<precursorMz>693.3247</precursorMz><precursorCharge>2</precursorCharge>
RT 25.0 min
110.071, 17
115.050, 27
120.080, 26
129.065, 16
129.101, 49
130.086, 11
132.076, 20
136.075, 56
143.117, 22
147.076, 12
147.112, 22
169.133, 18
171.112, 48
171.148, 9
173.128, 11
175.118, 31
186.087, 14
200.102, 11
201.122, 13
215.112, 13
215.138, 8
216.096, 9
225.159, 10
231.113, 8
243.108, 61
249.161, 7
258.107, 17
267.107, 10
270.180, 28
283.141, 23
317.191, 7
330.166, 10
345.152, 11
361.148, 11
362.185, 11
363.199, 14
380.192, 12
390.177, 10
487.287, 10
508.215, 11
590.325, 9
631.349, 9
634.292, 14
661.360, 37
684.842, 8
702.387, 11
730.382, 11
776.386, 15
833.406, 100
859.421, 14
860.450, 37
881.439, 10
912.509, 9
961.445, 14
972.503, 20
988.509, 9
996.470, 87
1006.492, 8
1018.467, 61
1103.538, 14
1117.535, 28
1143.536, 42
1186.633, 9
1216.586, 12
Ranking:
1. GGQFYGDANITSR	0.99
Modifications: none; Formula: C59H88N18O21; Calculated monoisotopic mass: 1384.6371 Da; Mass error: -1.7 ppm; Intensity explained: 42%; Specificity: one end was not made by the enzyme; Residues whose order the peaks leave open: N9-I10, T11-S12
Assignments:
110.071, 17 (unassigned)
115.050, 27 (b2)
120.080, 26 (immonium F)
129.065, 16 (unassigned)
129.101, 49 (unassigned)
130.086, 11 (unassigned)
132.076, 20 (unassigned)
136.075, 56 (immonium Y)
143.117, 22 (unassigned)
147.076, 12 (unassigned)
147.112, 22 (unassigned)
169.133, 18 (unassigned)
171.112, 48 (unassigned)
171.148, 9 (unassigned)
173.128, 11 (unassigned)
175.118, 31 (y1)
186.087, 14 (internal-GQ)
200.102, 11 (unassigned)
201.122, 13 (unassigned)
215.112, 13 (a3)
215.138, 8 (internal-IT)
216.096, 9 (unassigned)
225.159, 10 (unassigned)
231.113, 8 (unassigned)
243.108, 61 (b3)
249.161, 7 (unassigned)
258.107, 17 (unassigned)
267.107, 10 (unassigned)
270.180, 28 (unassigned)
283.141, 23 (unassigned)
317.191, 7 (unassigned)
330.166, 10 (unassigned)
345.152, 11 (unassigned)
361.148, 11 (unassigned)
362.185, 11 (unassigned)
363.199, 14 (y3)
380.192, 12 (unassigned)
390.177, 10 (b4)
487.287, 10 (unassigned)
508.215, 11 (unassigned)
590.325, 9 (y5)
631.349, 9 (unassigned)
634.292, 14 (unassigned)
661.360, 37 (y6)
684.842, 8 (unassigned)
702.387, 11 (unassigned)
730.382, 11 (unassigned)
776.386, 15 (y7)
833.406, 100 (y8)
859.421, 14 (unassigned)
860.450, 37 (unassigned)
881.439, 10 (unassigned)
912.509, 9 (unassigned)
961.445, 14 (unassigned)
972.503, 20 (unassigned)
988.509, 9 (unassigned)
996.470, 87 (y9)
1006.492, 8 (unassigned)
1018.467, 61 (unassigned)
1103.538, 14 (unassigned)
1117.535, 28 (unassigned)
1143.536, 42 (y10)
1186.633, 9 (unassigned)
1216.586, 12 (unassigned)

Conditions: Conditions of this sample: organism: human gut metagenome; material: feces (ex vivo cultured gut microbiota). Protein digestion was performed with trypsin. How were the spectra acquired? On Orbitrap Exploris 480, using HCD.